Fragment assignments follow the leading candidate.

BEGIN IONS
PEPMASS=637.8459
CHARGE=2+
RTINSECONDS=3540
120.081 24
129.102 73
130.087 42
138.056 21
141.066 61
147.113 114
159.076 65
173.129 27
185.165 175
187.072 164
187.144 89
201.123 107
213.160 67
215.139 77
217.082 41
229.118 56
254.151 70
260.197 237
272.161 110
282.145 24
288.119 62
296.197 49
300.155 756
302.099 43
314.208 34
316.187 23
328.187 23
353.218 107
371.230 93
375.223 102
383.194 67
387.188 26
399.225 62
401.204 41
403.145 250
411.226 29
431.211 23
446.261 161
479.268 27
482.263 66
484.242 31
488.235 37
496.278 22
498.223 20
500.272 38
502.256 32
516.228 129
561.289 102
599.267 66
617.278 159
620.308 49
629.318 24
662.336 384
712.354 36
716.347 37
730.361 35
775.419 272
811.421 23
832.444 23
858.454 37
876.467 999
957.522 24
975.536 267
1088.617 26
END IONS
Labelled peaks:
147.113  y1
260.197  y2
375.223  y3
446.261  y4
561.289  y5
662.336  y6
775.419  y7
876.467  y8
975.536  y9
1088.617  y10
187.072  b2
300.155  b3
399.225  b4
500.272  b5
129.102  y1-H2O
130.087  y1-NH3
858.454  y8-H2O
957.522  y9-H2O
479.268  y9-H2O++
282.145  b3-H2O
482.263  b5-H2O
811.421  b8-H2O
159.076  a2
272.161  a3
371.230  a4
173.129  VT-CO internal
185.165  LV-CO internal
187.144  TI-CO internal
201.123  VT internal
213.160  LV internal
215.139  TI internal
217.082  TD internal
229.118  DL internal
288.119  TDA internal
296.197  LVT-H2O internal
302.099  DAD internal
314.208  LVT internal
316.187  TIT internal
328.187  DLV internal
401.204  ITDA internal
403.145  TDAD internal
431.211  TITD internal
Candidate sequences:
1. ADLVTITDADIK (prob. 99%)
Modified residues: none
Calculated mass: 1273.6765 Da
Precursor mass error: +0.5 ppm
Backbone bonds with an ion: 10 of 11
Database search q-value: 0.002
Observed mass: 1273.677 Da
Residues the ladder does not order: A1-D2

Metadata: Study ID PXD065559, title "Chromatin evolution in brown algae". Conditions of this sample: organism: Undaria pinnatifida; medium: Provasoli enriched seawater; extract: acid-extracted histones, in-gel trypsin digest; method: Orbitrap Astral, data-dependent acquisition. The protease used was trypsin. Fragmentation technique: HCD.